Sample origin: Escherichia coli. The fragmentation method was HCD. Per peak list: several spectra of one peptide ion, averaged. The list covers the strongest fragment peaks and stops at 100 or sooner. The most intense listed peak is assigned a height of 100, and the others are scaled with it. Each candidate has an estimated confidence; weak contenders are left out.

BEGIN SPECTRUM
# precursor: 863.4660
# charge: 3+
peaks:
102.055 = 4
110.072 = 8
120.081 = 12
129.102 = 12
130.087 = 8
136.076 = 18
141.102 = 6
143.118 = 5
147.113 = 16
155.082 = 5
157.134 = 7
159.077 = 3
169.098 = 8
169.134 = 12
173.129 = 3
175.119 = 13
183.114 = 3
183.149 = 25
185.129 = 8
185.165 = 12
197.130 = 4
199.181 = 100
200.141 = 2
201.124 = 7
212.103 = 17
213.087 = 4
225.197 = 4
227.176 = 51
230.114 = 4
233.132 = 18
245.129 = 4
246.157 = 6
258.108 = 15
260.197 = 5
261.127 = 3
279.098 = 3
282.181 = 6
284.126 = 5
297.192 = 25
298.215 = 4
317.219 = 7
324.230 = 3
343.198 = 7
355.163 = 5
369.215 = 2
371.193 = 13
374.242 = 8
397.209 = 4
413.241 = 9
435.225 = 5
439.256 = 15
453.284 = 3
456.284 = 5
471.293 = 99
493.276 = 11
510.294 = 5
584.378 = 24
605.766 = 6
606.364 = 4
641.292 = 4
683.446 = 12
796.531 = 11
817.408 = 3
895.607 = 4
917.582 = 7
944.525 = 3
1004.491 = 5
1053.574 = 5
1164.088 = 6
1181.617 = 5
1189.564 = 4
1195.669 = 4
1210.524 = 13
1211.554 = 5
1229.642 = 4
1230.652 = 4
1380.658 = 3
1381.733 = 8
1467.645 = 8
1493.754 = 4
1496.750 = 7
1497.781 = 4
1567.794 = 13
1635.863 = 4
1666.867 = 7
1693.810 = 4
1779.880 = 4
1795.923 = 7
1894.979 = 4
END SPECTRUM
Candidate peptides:
#1 LLADAPLVEVADGEYDVIVLPGGIK plus a sodium ion in place of a proton (+21.982 Da), site not determined, firm
Source protein: Protein/nucleic acid deglycase 3 (yajL, Q46948)
Location: 53-77
Matched peaks:
199.181: a2
471.293: y5
227.176: b2
584.378: y6
136.076: imm(Y)
212.103: int PGG
147.113: y1
439.256: int PLVE
258.108: int ADA
1567.794: y15
371.193: int LADA
129.102: y1-H2O
683.446: y7
796.531: y8
413.241: b4
169.098: int AP
130.087: y1-NH3
185.129: int LA
374.242: y4
1795.923: y17
1666.867: y16
1496.750: y14
317.219: y3
157.134: int LA-CO
282.181: int APL
141.102: int AP-CO
355.163: int ADAP
284.126: int DAP
260.197: y2
155.082: int PG
1181.617: y23(2+)
298.215: b3
1693.810: b16
1230.652: b12 M+1
1229.642: b12
397.209: int DAPL
895.607: y9
102.055: imm(E)
1894.979: y18
279.098: int YD